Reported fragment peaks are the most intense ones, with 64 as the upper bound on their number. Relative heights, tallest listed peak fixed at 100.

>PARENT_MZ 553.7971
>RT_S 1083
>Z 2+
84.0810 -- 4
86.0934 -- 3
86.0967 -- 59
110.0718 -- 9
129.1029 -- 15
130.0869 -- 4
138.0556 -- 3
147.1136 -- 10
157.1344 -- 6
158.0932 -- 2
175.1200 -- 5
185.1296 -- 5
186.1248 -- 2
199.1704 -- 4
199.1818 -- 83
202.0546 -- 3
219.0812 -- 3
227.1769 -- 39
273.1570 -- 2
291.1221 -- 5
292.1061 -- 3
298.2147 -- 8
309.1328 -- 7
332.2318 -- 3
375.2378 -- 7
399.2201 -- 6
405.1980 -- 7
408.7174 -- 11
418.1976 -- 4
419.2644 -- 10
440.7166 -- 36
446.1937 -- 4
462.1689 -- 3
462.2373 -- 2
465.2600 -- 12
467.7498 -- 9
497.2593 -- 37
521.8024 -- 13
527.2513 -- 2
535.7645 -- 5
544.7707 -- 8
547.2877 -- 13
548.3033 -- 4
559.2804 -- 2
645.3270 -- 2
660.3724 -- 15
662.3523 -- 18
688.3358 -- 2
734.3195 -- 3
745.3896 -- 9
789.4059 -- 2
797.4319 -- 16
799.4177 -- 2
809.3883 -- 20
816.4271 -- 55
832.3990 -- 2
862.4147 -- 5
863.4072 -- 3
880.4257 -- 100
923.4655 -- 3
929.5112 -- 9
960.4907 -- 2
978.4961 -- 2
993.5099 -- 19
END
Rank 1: ILAM[Oxidation]NESGKK
Estimated confidence: 0.99
Not ruled out: none close
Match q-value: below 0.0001
From protein: Small ribosomal subunit protein uS19 (rpsS, A0A0S3UJC7)
Taxon: Prevotella intermedia
Stretches of unproven order: none
Marked peaks:
880.43  y8
199.18  a2
86.10  imm(L/I)
816.43  y8-CH4SO
227.18  b2
497.26  y9^2
440.72  y8^2
809.39  y7
993.51  y9
662.35  y6
129.10  y1-H2O
521.80  p-CH4SO^2
465.26  y9-CH4SO^2
408.72  y8-CH4SO^2
147.11  y1
419.26  y4
745.39  y7-CH4SO
929.51  y9-CH4SO
298.21  b3
405.20  y7^2
157.13  int(LA-CO)
185.13  int(LA)
862.41  y8-H2O
548.30  y5
130.09  y1-NH3
84.08  imm(K-NH3)
863.41  y8-NH3
332.23  y3
219.08  int(AM[Oxidation])
462.17  int(AM[Oxidation]NE)
186.12  int(GK)
688.34  b6
960.49  b9
645.33  y6-NH3
273.16  int(SGK)
832.40  b8
Likely interfering peptide: GNHHIGDTVR [z=2] - y1 175.12, b3 309.13, y3 375.24, b4 446.19, y5 547.29, b5 559.28, y6 660.37, y7 797.43

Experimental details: The origin of the sample is Prevotella intermedia ATCC 25611 = DSM 20706. Recorded for this sample: strain: ATCC 25611. Digestion: trypsin. Instrument for these spectra: Orbitrap Fusion Lumos.